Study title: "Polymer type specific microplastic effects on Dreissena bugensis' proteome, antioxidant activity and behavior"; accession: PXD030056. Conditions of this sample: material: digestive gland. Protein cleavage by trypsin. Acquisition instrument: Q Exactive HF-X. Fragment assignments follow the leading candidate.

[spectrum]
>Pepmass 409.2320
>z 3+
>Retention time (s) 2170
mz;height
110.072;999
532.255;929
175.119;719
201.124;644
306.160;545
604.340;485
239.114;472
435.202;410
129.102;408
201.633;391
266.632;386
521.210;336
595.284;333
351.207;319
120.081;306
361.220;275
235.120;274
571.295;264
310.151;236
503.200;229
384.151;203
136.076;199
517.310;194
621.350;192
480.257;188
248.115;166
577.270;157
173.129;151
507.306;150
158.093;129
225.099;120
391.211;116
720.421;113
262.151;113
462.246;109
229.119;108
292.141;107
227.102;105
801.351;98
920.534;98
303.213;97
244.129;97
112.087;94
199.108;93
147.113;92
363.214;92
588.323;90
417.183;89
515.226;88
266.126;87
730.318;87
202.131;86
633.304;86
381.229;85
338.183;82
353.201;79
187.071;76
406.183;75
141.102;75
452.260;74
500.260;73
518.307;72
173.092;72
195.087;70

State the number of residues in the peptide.
It has 11 residues.

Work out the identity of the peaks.
175.12: y1, 303.21: y2, 507.31: y4, 621.35: y5, 720.42: y6, 920.53: y8, 353.20: y9+++, 306.16: b3, 462.25: b9++, 158.09: y1-NH3, 452.26: y8-NH3++, 141.10: a2, 338.18: int HSI, 110.07: immonium H, 112.09: immonium R-NH3, 120.08: immonium F

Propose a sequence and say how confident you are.
  APHSIVNGFKR (prob. 0.99)